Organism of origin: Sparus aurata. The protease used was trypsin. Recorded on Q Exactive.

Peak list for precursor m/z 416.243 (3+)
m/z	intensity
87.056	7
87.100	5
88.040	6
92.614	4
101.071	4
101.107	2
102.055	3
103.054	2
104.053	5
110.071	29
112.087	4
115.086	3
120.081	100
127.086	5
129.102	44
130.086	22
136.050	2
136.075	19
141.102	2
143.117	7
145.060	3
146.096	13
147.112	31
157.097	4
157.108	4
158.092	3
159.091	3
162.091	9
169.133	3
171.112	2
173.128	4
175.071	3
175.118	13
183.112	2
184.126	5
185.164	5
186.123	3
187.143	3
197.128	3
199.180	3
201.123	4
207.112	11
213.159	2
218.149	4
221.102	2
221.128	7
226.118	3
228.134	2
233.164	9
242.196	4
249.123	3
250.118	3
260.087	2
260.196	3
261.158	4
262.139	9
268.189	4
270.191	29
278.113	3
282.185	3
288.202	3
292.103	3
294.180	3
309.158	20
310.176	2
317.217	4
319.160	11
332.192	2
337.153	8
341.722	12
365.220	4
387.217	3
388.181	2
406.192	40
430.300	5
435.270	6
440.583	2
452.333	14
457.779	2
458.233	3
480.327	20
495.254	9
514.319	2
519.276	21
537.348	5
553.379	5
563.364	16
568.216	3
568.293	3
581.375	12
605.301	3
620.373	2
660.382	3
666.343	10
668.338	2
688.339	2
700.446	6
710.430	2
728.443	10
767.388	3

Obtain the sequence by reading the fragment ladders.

For the precursor at m/z 416.243 in charge state 3+, the neutral mass is 1245.707 Da.

From a start of water plus a proton (19.018), the y ions read from the C-terminal end:
y1 147.112: +128.094 = K
y2 262.139: +115.027 = D
y3 319.160: +57.021 = G
y4 406.192: +87.032 = S
y5 519.276: +113.084 = L/I
y6 666.343: +147.067 = F
y7 767.388: +101.045 = T
Subtracting the last y ion from MH+: 479.33 = a gap that this step does not resolve

The b series is read from the N-terminus and starts from a proton (1.007):
b2 270.191: +269.184 = a gap, perhaps L/I + R
b4 480.327: +210.136 = a gap, perhaps L/I + P
b5 581.375: +101.048 = T
b6 728.443: +147.068 = F

What the steps support is [269.184 Da][210.136 Da]TFLSGDK; they leave the rest open. Any L could be I.

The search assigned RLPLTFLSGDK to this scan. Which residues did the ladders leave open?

RL accounts for the 269.184 gap (calc. 269.185).
PL accounts for the 210.136 gap (calc. 210.137).
The peptide's calculated mass is 1245.708 Da.

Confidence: 99%
Assigned peaks: immonium D = 88.040; immonium K = 101.107; immonium R-NH3 = 112.087; immonium F = 120.081; b2-NH3++ = 127.086; y1-H2O = 129.102; y1-NH3 = 130.086; int SG = 145.060; y1 = 147.112; int LS-CO = 173.128; b3-H2O++ = 175.118; int LS-H2O = 183.112; b3++ = 184.126; int LS = 201.123; int TF-CO = 221.128; int FL-CO = 233.164; a2 = 242.196; int TF = 249.123; int SGD = 260.087; int FL = 261.158; y2 = 262.139; b2 = 270.191; b5-H2O++ = 282.185; y3 = 319.160; y4-H2O = 388.181; y4 = 406.192; a4 = 452.333; b4 = 480.327; y5 = 519.276; a5 = 553.379; b5-H2O = 563.364; b5 = 581.375; y6 = 666.343; a6 = 700.446; b6-H2O = 710.430; b6 = 728.443; y7 = 767.388